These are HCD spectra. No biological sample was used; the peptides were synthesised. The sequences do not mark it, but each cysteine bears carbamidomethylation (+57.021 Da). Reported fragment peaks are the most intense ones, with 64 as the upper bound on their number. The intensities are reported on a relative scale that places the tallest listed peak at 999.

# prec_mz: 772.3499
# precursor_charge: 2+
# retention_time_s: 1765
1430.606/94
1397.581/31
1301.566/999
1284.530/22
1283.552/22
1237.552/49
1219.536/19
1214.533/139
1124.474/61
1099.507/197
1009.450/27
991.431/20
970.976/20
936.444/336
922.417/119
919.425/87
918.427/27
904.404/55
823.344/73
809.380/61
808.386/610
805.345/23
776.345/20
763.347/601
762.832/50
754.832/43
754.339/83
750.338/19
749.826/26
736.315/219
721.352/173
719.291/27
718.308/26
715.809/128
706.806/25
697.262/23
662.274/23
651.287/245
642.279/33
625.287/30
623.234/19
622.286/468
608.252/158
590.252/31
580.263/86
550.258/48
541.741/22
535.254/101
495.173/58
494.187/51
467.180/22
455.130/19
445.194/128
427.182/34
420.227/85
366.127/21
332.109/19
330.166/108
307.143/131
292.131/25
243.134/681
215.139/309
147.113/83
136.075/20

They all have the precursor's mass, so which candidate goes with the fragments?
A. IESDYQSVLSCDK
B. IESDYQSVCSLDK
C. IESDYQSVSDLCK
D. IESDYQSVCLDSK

Which one? C, IESDYQSVSDLCK.

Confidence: secure
Labelled peaks:
136.08,imm(Y)
147.11,y1
215.14,a2
243.13,b2
292.13,internal-YQ
307.14,y2
330.17,b3
332.11,internal-ESD
366.13,internal-SDY
420.23,y3
427.18,b4-H2O
445.19,b4
494.19,internal-SDYQ
495.17,internal-ESDY
535.25,y4
541.74,y9-NH3 2+
550.26,y9 2+
580.26,a5
590.25,b5-H2O
608.25,b5
622.29,y5
642.28,y11-H2O 2+
651.29,y11 2+
706.81,y12-H2O 2+
715.81,y12 2+
718.31,b6-H2O
719.29,b6-NH3
721.35,y6
736.32,b6
763.35,parent-H2O 2+
808.39,y7
823.34,b7
904.40,b8-H2O
918.43,y8-H2O
919.43,y8-NH3
922.42,b8
936.44,y8
991.43,b9-H2O
1009.45,b9
1099.51,y9
1124.47,b10
1214.53,y10
1219.54,b11-H2O
1237.55,b11
1283.55,y11-H2O
1284.53,y11-NH3
1301.57,y11
1397.58,b12
1430.61,y12